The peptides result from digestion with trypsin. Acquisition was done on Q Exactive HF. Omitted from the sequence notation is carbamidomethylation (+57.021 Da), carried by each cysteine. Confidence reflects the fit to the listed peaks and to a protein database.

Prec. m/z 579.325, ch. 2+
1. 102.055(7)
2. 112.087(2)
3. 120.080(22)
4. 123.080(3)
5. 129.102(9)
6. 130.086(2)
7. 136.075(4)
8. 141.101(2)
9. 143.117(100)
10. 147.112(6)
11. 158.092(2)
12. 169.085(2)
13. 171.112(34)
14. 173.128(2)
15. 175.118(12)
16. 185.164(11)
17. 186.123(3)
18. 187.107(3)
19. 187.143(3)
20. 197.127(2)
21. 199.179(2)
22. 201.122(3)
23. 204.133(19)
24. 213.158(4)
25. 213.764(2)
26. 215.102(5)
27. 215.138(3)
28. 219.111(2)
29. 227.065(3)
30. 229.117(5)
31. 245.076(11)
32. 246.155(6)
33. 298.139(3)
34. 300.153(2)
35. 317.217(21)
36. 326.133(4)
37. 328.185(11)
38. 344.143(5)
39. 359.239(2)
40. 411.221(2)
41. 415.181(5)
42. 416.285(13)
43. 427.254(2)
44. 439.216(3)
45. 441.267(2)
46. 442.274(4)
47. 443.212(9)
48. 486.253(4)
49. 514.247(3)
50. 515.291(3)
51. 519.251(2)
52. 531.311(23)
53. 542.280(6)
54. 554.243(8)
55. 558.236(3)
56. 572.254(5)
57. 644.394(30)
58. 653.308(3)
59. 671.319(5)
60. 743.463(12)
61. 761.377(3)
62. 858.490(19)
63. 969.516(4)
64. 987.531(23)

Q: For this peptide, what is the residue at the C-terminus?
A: Lysine (K)

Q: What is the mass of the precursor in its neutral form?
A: The neutral mass is 1156.635 Da, from (m/z − 1.00728) × 2.

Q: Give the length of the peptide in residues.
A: A total of 11 residues.

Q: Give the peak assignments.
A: y_1 (147.112) | y_2 (204.133) | y_3 (317.217) | y_4 (416.285) | y_5 (531.311) | y_6 (644.394) | y_7 (743.463) | y_8 (858.490) | y_9 (987.531) | b_2 (171.112) | b_3 (300.153) | b_4 (415.181) | b_5 (514.247) | y_1-H2O (129.102) | y_1-NH3 (130.086) | y_2-H2O (186.123) | y_2-NH3 (187.107) | y_9-H2O (969.516) | a_2 (143.117) | a_5 (486.253) | internal-VI-CO (185.164) | internal-ID-CO (201.122) | internal-VI (213.158) | internal-DV (215.102) | internal-ED-H2O (227.065) | internal-ID (229.117) | internal-ED (245.076) | internal-EDV-H2O (326.133) | internal-DVI (328.185) | internal-EDV (344.143) | internal-VIDV (427.254) | internal-IDVL (441.267) | internal-DVID (443.212) | imm(E) (102.055)

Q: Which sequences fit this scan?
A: GIEDVIDVLGK
How sure: 99%

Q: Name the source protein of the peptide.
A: Otoancorin (Otoa, A0A2B4SUC9), residues 608 to 618; number of other genes with the same peptide: 1.

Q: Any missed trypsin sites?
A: No, none.

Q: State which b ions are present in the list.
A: b2, b3, b4 and b5.

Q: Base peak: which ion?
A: m/z 143.117 = a_2; the first 2 residues (GI), charge 1+, minus CO.